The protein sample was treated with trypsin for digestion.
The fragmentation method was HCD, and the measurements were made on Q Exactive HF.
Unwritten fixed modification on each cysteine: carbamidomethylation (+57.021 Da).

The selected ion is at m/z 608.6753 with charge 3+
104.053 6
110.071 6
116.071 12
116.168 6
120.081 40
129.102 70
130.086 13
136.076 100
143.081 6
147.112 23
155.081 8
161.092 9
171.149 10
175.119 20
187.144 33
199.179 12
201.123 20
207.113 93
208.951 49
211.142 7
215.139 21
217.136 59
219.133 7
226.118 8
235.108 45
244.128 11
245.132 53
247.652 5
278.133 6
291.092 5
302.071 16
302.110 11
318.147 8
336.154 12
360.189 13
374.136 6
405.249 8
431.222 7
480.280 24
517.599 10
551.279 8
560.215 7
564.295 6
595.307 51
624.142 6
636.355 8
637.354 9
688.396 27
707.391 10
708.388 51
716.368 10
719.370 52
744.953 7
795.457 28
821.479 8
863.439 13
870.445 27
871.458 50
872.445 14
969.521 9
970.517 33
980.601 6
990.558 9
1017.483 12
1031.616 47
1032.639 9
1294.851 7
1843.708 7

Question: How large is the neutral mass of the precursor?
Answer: First m/z − 1.00728, then × 3: 1823.004 Da.

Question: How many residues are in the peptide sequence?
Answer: Residues: 16.

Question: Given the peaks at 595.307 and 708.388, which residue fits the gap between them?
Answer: The gap comes to 113.081. The residue that fits is leucine or isoleucine (L/I), residue mass 113.084.

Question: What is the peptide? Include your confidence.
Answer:
1. AYTITDKPILIN(+0.98)AYVK | almost certain

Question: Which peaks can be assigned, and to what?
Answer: 129.102 [y1-18], 130.086 [y1-17], 136.076 [imm Y], 147.112 [y1], 207.113 [a2], 235.108 [b2], 318.147 [b3-18], 336.154 [b3], 431.222 [b4-18], 480.280 [y4], 595.307 [y5], 688.396 [y12^2+], 708.388 [y6], 795.457 [y14^2+], 821.479 [y7], 872.445 [b8-18], 1031.616 [y9]

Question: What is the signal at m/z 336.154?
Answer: The signal at m/z 336.154 corresponds to b3, namely the first 3 residues (AYT), charge 1+.

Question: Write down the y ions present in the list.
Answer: y1, y4, y5, y6, y7, y9, y12 and y14.